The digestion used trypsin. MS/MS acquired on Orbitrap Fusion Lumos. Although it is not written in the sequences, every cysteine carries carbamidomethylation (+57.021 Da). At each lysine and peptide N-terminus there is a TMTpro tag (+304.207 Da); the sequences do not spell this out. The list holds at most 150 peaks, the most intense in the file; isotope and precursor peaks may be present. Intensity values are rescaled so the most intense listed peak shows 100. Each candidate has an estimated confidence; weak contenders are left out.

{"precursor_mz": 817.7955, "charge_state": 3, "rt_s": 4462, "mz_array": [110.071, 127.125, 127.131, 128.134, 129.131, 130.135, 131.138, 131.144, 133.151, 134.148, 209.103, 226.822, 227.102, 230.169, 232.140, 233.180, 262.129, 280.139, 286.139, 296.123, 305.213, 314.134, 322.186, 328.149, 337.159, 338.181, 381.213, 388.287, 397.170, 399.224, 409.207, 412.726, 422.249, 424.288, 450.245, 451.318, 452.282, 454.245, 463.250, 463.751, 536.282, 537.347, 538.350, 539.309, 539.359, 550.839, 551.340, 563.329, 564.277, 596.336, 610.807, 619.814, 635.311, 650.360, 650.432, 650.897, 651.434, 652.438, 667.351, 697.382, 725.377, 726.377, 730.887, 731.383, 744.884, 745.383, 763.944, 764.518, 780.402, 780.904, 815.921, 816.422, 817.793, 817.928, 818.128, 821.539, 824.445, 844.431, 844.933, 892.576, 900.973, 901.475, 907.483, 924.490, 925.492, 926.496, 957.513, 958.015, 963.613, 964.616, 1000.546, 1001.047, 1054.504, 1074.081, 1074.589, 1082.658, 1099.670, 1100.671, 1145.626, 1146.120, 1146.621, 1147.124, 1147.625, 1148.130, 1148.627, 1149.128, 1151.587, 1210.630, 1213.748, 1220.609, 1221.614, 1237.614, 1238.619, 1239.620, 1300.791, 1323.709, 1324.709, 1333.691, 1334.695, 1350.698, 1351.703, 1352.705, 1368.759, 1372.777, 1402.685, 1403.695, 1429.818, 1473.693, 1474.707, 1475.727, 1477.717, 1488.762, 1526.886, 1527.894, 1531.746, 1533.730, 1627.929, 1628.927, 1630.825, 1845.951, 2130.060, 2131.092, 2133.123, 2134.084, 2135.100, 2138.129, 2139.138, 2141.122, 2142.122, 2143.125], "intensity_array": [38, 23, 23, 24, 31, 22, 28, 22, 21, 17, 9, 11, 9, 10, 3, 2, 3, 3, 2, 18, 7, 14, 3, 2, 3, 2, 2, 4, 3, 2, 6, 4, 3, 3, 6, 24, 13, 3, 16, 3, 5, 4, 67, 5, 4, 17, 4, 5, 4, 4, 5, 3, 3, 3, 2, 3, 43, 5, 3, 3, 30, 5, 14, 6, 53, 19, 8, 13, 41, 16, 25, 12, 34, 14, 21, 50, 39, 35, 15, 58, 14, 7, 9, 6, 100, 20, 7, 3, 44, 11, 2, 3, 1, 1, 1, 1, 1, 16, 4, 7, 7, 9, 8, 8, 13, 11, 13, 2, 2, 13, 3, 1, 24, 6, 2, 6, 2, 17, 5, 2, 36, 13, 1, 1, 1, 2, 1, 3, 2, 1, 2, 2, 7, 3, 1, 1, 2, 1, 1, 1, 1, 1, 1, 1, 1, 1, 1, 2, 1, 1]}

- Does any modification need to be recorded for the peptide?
  No, there is none to report.

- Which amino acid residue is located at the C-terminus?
  Lysine, symbol K.

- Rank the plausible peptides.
  FSGEVTPESLHAAGLISK
Match probability: 0.99

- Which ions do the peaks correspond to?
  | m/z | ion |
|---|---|
| 925.492 | b(6) |
| 538.350 | y(2) |
| 892.576 | y(6) |
| 744.884 | b(11)++ |
| 821.539 | y(5) |
| 963.613 | y(7) |
| 651.434 | y(3) |
| 780.402 | b(12)++ |
| 824.445 | b(5) |
| 110.071 | imm H |
| 1351.703 | b(10) |
| 844.431 | b(14)++ |
| 817.793 | precursor+++ |
| 129.131 | reporter ion |
| 725.377 | b(4) |
| 131.138 | reporter ion |
| 815.921 | b(13)++ |
| 128.134 | reporter ion |
| 451.318 | y(1) |
| 1238.619 | b(9) |
| 127.131 | reporter ion |
| 127.125 | reporter ion |
| 131.144 | reporter ion |
| 130.135 | reporter ion |
| 133.151 | reporter ion |
| 818.128 | precursor+++ 13C |
| 926.496 | b(6) 13C |
| 745.383 | b(11)++ 13C |
| 296.123 | int PES-H2O |
| 1333.691 | b(10)-H2O |
| 550.839 | y(8)++ |
| 134.148 | reporter ion |
| 1100.671 | y(8) |
| 780.904 | b(12)++ 13C |
| 844.933 | b(14)++ 13C |
| 314.134 | int PES |
| 900.973 | b(15)++ |
| 764.518 | y(4) |
| 452.282 | b(1) |
| 1151.587 | b(8) |
| 1220.609 | b(9)-H2O |
| 1352.705 | b(10) 13C |
| 816.422 | b(13)++ 13C |
| 964.616 | y(7) 13C |
| 907.483 | b(6)-H2O |
| 209.103 | int HA |
| 227.102 | int PE |
| 763.944 | y(12)++ |
| 1526.886 | y(12) |
| 305.213 | tag ion |
| 957.513 | b(16)++ |
| 901.475 | b(15)++ 13C |
| 1239.620 | b(9) 13C |
| 1323.709 | a(10) |
| 652.438 | y(3) 13C |
| 1334.695 | b(10)-H2O 13C |
| 726.377 | b(4) 13C |
| 539.309 | b(2) |
| 539.359 | y(2) 13C |
| 564.277 | int PESLH |
| 596.336 | b(3) |
| 551.340 | y(8)++ 13C |
| 958.015 | b(16)++ 13C |
| 635.311 | int PESLHA |
| 424.288 | a(1) |
| 280.139 | int HAA |
| 1221.614 | b(9)-H2O 13C |
| 697.382 | a(4) |
| 650.897 | y(10)++ |
| 337.159 | int HAAG |
| 322.186 | int LHA |
| 1001.047 | y(17)++ 13C |
| 1527.894 | y(12) 13C |
| 1210.630 | a(9) |
| 286.139 | int GEV |
| 1627.929 | y(13) |
| 1000.546 | y(17)++ |
| 1324.709 | a(10) 13C |
| 338.181 | int SLH |
| 1488.762 | b(11) |
| 1213.748 | y(9) |
| 328.149 | int TPE |
| 1300.791 | y(10) |
| 1429.818 | y(11) |
| 1630.825 | b(13) |
| 1082.658 | y(8)-H2O |
| 1628.927 | y(13) 13C |

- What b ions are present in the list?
  b1, b2, b3, b4, b5, b6, b8, b9, b10, b11, b12, b13, b14, b15 and b16.

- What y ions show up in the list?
  y1, y2, y3, y4, y5, y6, y7, y8, y9, y10, y11, y12, y13 and y17.

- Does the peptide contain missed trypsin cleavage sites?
  None.